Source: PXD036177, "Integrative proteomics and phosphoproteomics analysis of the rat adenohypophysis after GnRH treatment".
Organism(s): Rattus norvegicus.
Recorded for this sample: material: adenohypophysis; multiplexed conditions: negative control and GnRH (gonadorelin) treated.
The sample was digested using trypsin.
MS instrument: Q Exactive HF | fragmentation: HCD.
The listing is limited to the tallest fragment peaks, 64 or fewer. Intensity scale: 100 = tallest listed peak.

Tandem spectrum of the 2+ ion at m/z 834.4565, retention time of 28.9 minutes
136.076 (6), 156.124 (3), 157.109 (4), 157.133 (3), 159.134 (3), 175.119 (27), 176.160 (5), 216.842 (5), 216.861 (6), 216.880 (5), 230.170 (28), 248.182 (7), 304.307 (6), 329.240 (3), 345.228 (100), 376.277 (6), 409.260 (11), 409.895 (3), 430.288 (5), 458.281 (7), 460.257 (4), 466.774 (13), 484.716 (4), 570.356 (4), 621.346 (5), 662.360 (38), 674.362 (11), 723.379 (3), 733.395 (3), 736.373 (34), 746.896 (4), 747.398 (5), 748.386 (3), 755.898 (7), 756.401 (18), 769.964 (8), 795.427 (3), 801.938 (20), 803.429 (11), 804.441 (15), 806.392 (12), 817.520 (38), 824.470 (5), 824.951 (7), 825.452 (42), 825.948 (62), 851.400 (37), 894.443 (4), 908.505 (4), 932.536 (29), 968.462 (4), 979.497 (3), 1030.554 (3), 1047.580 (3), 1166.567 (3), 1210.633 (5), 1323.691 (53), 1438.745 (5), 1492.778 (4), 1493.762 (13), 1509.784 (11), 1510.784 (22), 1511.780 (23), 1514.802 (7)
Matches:
1. [TMT6plex]-DLYDDK[TMT6plex]DGLR | near certain
Molecular formula: C67[13C]8H120N16[15N]2O24; Mass error: +3.1 ppm; Bonds covered: 8 of 9; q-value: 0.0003; Neutral mass: 1666.898 Da; Order not fixed by the main ion series: G8-L9
Annotated peaks: y1 = 175.119, y3 = 345.228, y4 = 460.257, y5 = 817.520, y5 2+ = 409.260, y6 = 932.536, y6 2+ = 466.774, y7 = 1047.580, y8 = 1210.633, y9 2+ = 662.360, b2 = 458.281, b3 = 621.346, b4 = 736.373, b5 = 851.400, b7 = 1323.691, b9 2+ = 747.398, y1-H2O = 157.109, y7-NH3 = 1030.554, a2 = 430.288, precursor-H2O 2+ = 825.452, precursor-NH3 2+ = 825.948, imm. Y = 136.076, tag ion = 230.170